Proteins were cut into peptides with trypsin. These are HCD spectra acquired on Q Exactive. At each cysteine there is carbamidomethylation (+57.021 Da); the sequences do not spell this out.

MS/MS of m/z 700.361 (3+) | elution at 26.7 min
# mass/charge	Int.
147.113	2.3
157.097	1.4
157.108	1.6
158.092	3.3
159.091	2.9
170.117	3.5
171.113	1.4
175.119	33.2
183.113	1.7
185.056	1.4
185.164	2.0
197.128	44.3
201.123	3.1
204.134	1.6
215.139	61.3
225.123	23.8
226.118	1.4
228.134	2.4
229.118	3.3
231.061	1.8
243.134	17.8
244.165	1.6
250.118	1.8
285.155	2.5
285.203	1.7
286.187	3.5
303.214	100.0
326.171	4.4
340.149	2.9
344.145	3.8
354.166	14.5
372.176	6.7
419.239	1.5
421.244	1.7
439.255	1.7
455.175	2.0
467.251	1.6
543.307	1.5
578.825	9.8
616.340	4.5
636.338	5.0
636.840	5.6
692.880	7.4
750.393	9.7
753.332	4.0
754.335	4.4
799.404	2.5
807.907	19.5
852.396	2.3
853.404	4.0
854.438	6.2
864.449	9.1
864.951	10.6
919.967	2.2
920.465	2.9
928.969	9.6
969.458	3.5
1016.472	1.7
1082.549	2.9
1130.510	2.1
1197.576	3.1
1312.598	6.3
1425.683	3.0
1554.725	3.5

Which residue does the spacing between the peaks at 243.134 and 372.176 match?
Gap: 129.042 | Match: glutamate (E) | Residue mass: 129.043

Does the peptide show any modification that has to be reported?
Negative.

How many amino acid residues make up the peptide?
It has 18 residues.

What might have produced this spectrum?
ELEIDDIDAALREPTDKR (near certain, 99%)

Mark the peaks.
157.108  y(1)-H2O+
158.092  y(1)-NH3+
175.119  y(1)+
201.123  internal ID-CO
215.139  a(2)+
225.123  b(2)-H2O+
229.118  internal ID
231.061  internal DD
243.134  b(2)+
285.203  y(2)-H2O+
286.187  y(2)-NH3+
303.214  y(2)+
344.145  internal IDD
354.166  b(3)-H2O+
372.176  b(3)+
467.251  b(4)-H2O+
543.307  y(9)++
578.825  y(10)++
616.340  y(5)+
636.338  y(11)++
636.840  y(11)++ M+1
692.880  y(12)++
750.393  y(13)++
807.907  y(14)++
864.449  y(15)++
864.951  y(15)++ M+1
919.967  y(16)-H2O++
920.465  y(16)-NH3++
928.969  y(16)++

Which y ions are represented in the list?
y1, y2, y5, y9, y10, y11, y12, y13, y14, y15 and y16.

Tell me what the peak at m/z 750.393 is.
m/z 750.393, ion y(13)++, the last 13 residues (DIDAALREPTDKR), charge 2+.

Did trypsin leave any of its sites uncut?
Cleavage did not occur after R12 and K17; the total is 2.

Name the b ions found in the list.
b2 and b3.